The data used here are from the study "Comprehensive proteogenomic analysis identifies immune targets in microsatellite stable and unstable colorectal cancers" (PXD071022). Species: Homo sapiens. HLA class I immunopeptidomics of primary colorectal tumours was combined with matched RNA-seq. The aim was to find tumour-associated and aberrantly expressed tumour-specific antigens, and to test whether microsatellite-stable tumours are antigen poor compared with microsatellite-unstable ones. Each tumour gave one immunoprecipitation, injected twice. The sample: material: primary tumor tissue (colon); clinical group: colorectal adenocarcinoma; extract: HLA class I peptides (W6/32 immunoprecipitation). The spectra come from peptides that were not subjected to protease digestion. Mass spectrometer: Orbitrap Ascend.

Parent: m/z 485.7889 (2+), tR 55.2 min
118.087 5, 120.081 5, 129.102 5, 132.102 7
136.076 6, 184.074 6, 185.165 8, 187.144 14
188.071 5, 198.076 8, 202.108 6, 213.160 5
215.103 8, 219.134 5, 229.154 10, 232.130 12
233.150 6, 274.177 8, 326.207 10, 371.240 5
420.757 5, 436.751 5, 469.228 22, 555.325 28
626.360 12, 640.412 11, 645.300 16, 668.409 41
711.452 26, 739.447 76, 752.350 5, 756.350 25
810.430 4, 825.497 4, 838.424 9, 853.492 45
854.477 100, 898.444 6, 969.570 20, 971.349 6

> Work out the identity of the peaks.
b7	739.447
b8	853.492
b6	668.409
b5	555.325
a7	711.452
y2	232.130
a6	640.412
y2-NH3	215.103
y1	118.087
a8	825.497

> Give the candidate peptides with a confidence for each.
  IIRGDLANV - 0.99